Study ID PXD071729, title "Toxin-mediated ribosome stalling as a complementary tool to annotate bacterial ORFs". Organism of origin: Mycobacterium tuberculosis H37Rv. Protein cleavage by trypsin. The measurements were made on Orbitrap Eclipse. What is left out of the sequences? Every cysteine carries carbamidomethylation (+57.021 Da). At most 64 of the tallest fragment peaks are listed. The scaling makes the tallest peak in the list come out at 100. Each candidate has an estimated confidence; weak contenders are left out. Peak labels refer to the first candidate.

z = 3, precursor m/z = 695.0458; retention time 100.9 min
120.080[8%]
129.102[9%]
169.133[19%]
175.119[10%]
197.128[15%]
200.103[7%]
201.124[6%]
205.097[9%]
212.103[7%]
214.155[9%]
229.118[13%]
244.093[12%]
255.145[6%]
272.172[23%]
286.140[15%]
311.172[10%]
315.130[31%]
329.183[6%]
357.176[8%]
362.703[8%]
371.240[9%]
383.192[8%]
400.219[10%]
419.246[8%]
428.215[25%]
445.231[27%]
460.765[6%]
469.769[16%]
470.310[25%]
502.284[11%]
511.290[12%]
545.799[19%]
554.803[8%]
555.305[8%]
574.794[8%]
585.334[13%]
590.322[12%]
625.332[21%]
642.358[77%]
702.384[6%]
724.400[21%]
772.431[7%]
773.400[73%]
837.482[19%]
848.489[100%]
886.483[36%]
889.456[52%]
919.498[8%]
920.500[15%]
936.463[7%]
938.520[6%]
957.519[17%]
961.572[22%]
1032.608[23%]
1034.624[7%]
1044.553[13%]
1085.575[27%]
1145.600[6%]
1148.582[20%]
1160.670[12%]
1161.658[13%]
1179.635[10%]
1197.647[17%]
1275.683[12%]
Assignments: y1 +R at 175.119, y2 +P at 272.172, y3 +V at 371.240, y4 +V at 470.310, y5 +D at 585.334, y6 +G at 642.358, y7 +M at 773.400, y8 +I at 886.483, y9 +A at 957.519, y10 +S at 1044.553, y11 +T at 1145.600, b6 at 625.332, b7 +V at 724.400, b7^2 at 362.703, b8 +L at 837.482, b8^2 at 419.246, b9^2 +T at 469.769, b12 +TSA at 1197.647, y2-NH3 at 255.145, b9-H2O^2 at 460.765, b10-H2O^2 at 511.290, b11-H2O^2 at 554.803, b12-H2O at 1179.635, b12-H2O^2 at 590.322, internal VP-CO at 169.133, internal VP at 197.128, internal PN at 212.103, internal PNV at 311.172, b11-H2O^2 M+1 at 555.305
Proposed peptide: DAKPNVVLTTSAIMGDVVPR (prob. 0.99)
Mods: none; Chemical formula: C90H155N25O29S; Mass error: +0.6 ppm; Matched intensity: 48%; Backbone bonds with an ion: 14 of 19; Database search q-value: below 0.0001; Protein match: Long-chain-fatty-acid--AMP ligase FadD23 (fadD23, P9WQ47); Location: 110-129; Species: Mycobacterium tuberculosis; Observed mass: 2082.116 Da